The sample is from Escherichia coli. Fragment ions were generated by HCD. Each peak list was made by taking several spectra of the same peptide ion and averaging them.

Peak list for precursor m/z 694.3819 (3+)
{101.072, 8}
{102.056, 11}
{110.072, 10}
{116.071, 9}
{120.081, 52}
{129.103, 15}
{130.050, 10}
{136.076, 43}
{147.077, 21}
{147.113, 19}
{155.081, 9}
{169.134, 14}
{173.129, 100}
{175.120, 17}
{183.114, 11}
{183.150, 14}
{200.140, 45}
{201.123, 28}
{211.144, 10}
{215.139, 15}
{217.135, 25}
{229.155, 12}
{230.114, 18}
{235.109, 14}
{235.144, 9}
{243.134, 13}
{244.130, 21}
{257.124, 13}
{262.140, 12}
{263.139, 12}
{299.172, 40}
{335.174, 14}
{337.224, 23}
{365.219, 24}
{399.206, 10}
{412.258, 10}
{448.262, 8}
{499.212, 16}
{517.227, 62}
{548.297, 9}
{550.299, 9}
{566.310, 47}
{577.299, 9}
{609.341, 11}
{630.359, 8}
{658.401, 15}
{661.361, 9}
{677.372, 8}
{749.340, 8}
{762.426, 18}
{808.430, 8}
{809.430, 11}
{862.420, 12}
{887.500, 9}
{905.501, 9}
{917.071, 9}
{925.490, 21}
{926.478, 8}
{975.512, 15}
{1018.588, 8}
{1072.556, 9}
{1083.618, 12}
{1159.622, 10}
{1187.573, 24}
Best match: LESVENLNVPVTQPMAVLK (confidence 0.90)
Modified residues: none; Chemical formula: C92H157N23O29S; Calculated monoisotopic mass: 2080.1238 Da; Share of listed intensity explained: 13%; Backbone bonds with an ion: 6 of 18; Source protein: Nuclease SbcCD subunit D (sbcD, P0AG76)
Labelled peaks: 101.072 = Imm-Q, 102.056 = Imm-E, 129.103 = y1-H2O, 147.113 = y1, 215.139 = a2, 243.134 = b2, 658.401 = y6, 762.426 = y14 2+, 887.500 = y8, 975.512 = y18-H2O 2+, 1083.618 = y10